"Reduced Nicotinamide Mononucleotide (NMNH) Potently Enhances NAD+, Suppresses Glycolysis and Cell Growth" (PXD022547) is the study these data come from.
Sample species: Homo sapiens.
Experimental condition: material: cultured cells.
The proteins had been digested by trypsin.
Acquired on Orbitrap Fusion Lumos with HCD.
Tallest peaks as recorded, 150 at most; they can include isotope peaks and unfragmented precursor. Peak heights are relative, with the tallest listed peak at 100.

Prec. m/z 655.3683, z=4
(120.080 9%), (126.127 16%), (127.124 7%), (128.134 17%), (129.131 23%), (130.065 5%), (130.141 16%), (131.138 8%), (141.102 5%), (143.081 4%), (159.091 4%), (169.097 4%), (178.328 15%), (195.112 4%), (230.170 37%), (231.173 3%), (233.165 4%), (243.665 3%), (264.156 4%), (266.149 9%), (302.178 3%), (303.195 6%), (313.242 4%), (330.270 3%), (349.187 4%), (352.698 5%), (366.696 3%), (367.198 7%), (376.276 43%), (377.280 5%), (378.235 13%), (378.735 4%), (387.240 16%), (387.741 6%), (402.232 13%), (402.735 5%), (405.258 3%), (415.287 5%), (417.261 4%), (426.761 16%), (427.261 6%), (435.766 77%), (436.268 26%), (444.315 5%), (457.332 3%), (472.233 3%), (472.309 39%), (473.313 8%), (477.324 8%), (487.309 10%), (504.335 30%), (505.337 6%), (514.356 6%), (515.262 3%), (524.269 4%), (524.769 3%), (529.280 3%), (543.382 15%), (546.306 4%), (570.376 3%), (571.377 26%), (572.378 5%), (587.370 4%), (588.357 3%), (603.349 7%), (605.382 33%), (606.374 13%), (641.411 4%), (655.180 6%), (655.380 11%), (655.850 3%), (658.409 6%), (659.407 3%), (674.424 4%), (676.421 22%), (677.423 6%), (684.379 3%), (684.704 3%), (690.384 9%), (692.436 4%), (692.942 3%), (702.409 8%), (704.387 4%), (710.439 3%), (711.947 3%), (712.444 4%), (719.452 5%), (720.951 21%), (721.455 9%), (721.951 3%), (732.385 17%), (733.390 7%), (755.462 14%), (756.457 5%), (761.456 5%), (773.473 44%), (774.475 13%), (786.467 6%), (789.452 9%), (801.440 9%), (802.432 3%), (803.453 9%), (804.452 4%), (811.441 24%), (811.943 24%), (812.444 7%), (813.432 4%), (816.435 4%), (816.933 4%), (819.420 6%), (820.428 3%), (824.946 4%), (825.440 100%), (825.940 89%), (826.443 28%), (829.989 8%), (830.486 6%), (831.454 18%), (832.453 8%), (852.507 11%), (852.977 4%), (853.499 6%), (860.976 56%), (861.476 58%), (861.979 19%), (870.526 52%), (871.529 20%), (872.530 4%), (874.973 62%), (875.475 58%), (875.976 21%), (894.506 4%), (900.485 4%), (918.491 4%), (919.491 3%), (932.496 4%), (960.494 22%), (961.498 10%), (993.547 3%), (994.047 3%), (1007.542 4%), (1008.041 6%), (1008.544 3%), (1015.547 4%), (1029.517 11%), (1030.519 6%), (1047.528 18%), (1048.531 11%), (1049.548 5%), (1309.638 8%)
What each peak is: {"376.28": "y1", "504.34": "y2", "605.38": "y3", "303.20": "y3^2", "676.42": "y4", "773.47": "y5", "387.24": "y5^2", "870.53": "y6", "435.77": "y6^2", "692.44": "y9^2", "720.95": "y10^2", "786.47": "y11^2", "829.99": "y12^2", "894.51": "y13^2", "417.26": "b3", "546.31": "b4", "732.39": "b5", "366.70": "b5^2", "831.45": "b6", "960.49": "b7", "1047.53": "b8", "524.27": "b8^2", "825.44": "b12^2", "874.97": "b13^2", "1007.54": "b16^2", "487.31": "y2-NH3", "587.37": "y3-H2O", "588.36": "y3-NH3", "658.41": "y4-H2O", "755.46": "y5-H2O", "378.24": "y5-H2O^2", "852.51": "y6-H2O", "853.50": "y6-NH3", "426.76": "y6-H2O^2", "711.95": "y10-H2O^2", "712.44": "y10-NH3^2", "529.28": "b4-NH3", "472.23": "b7-NH3^2", "1029.52": "b8-H2O", "515.26": "b8-H2O^2", "816.44": "b12-H2O^2", "1049.55": "b17-NH3^2", "233.17": "a2", "704.39": "a5", "803.45": "a6", "932.50": "a7", "141.10": "int(PA-CO)", "169.10": "int(PA)", "195.11": "int(PP)", "266.15": "int(PPA)", "367.20": "int(PPAT)", "415.29": "int(GK[+229.1629])", "457.33": "int(K[+229.1629]V)", "472.31": "int(GGK[+229.1629])", "514.36": "int(GK[+229.1629]V)", "571.38": "int(GGK[+229.1629]V)", "603.35": "int(MGGK[+229.1629])", "120.08": "Imm-F", "159.09": "Imm-W", "230.17": "cleaved tag", "126.13": "tag reporter", "127.12": "tag reporter", "128.13": "tag reporter", "129.13": "tag reporter", "130.14": "tag reporter", "131.14": "tag reporter", "231.17": "cleaved tag M+1", "377.28": "y1 M+1", "378.74": "y5-H2O^2 M+1", "387.74": "y5^2 M+1", "427.26": "y6-H2O^2 M+1", "436.27": "y6^2 M+1", "473.31": "int(GGK[+229.1629]) M+1", "505.34": "y2 M+1", "524.77": "b8^2 M+1", "572.38": "int(GGK[+229.1629]V) M+1", "659.41": "y4-H2O M+1", "677.42": "y4 M+1", "692.94": "y9^2 M+1", "721.46": "y10^2 M+1", "721.95": "y10^2 M+2", "733.39": "b5 M+1", "774.48": "y5 M+1", "804.45": "a6 M+1", "816.93": "b12-H2O^2 M+1", "825.94": "b12^2 M+1", "826.44": "b12^2 M+2", "830.49": "y12^2 M+1", "832.45": "b6 M+1", "871.53": "y6 M+1", "872.53": "y6 M+2", "875.48": "b13^2 M+1", "875.98": "b13^2 M+2", "961.50": "b7 M+1", "1008.04": "b16^2 M+1", "1008.54": "b16^2 M+2", "1030.52": "b8-H2O M+1", "1048.53": "b8 M+1"}
Top candidate: FLREWVESMGGK[+229.1629]VPPATQK[+229.1629]
Confidence: near certain
Modified residues: a TMT 6/10/11-plex tag on K12 and a TMT 6/10/11-plex tag on K19
Error: -0.6 ppm
Share of listed intensity explained: 76%
Bond coverage: 15 of 18
Observed mass: 2617.444 Da